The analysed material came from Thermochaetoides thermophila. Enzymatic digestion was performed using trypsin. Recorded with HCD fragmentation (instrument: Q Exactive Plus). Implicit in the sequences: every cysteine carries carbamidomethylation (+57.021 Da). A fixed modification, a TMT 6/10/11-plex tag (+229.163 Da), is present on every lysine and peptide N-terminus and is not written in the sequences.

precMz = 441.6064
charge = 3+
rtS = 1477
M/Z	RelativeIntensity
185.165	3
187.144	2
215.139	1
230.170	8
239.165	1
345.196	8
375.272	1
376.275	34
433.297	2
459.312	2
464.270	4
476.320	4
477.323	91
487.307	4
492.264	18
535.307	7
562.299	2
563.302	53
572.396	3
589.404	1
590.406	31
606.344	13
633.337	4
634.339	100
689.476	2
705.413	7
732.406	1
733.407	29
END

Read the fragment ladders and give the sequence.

Precursor record: m/z 441.6064 | charge 3+ | neutral mass 1321.797 Da.

y-ion series, C-terminus onward, starting at 19.018 (water plus a proton):
y1 376.275: +357.257 = K(+229.16)
y2 477.323: +101.048 = T
y3 590.406: +113.083 = L/I
y4 689.476: +99.070 = V
Spacing between the final y ion and MH+: 633.33 = unidentified residues

b ions in order from the N-terminus, measured from a proton (1.007):
b1 345.196: +344.189 = D with the terminal +229.16
b2 492.264: +147.068 = F
b3 563.302: +71.038 = A
b4 634.339: +71.037 = A
b5 733.407: +99.068 = V
The whole peptide (MH+ - H2O) lies 571.39 above the last b ion, matching unidentified residues

For the matched peptide, DFAAVITK, the calculated mass is 1321.801 Da. Caveat: nothing in these steps tells L from I.

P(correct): 99%
Labelled peaks: 376.28 = y1, 477.32 = y2, 239.17 = y2^2, 590.41 = y3, 689.48 = y4, 345.20 = b1, 492.26 = b2, 563.30 = b3, 634.34 = b4, 733.41 = b5, 459.31 = y2-H2O, 572.40 = y3-H2O, 464.27 = a2, 535.31 = a3, 606.34 = a4, 705.41 = a5, 187.14 = int(IT-CO), 215.14 = int(IT), 230.17 = cleaved tag